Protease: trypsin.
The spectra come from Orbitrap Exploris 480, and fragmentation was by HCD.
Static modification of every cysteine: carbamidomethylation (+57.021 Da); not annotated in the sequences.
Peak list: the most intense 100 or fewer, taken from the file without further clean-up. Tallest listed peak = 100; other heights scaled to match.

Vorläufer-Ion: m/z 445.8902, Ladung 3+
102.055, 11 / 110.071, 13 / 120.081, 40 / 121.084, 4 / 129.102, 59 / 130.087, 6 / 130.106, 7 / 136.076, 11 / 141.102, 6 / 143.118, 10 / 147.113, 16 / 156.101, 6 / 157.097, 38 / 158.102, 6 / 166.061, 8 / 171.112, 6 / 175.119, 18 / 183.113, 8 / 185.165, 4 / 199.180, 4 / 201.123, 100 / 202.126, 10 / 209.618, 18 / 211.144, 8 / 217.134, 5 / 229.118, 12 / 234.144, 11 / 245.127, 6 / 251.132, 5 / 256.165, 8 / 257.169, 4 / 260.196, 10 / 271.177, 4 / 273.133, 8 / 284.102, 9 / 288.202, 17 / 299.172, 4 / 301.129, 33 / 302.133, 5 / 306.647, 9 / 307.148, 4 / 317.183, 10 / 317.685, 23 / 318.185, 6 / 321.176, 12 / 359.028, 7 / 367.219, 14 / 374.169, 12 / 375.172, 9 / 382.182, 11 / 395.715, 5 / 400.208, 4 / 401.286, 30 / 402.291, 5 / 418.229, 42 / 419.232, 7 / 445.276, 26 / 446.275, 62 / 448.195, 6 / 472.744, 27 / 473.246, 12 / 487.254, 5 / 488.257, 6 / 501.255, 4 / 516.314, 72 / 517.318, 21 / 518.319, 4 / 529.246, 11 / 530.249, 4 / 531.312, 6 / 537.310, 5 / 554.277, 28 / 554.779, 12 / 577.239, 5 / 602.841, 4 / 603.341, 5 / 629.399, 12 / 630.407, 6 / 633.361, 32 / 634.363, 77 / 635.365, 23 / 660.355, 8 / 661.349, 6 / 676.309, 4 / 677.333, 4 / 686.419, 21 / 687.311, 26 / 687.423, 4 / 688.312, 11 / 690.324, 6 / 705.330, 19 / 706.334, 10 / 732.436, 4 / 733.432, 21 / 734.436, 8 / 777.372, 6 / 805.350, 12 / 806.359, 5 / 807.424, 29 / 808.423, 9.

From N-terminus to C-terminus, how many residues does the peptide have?
The peptide is 11 residues long.

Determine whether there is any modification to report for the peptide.
None.

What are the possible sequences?
#1 DIYHFELPSSK, secure, 99%

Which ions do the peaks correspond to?
mz,ion
147.113,y1
234.144,y2
321.176,y3
418.229,y4
209.618,y4(2+)
531.312,y5
660.355,y6
807.424,y7
472.744,y8(2+)
554.277,y9(2+)
229.118,b2
676.309,b5
805.350,b6
129.102,y1-H2O
130.087,y1-NH3
374.169,b3-H2O
201.123,a2
448.195,int. YHF
487.254,int. FELP
577.239,int. YHFE
102.055,Imm-E
110.071,Imm-H
120.081,Imm-F
136.076,Imm-Y
121.084,Imm-F isotope
130.106,y1-H2O isotope
202.126,a2 isotope
419.232,y4 isotope
473.246,y8(2+) isotope
554.779,y9(2+) isotope
806.359,b6 isotope
808.423,y7 isotope
Likely co-fragmented peptide: ENRFTGLDLLR/3 at m/z 445.24, with y1 175.119, y2 288.202, y3 401.286, y4 516.314, y5 629.399, y6 686.419, b6 705.330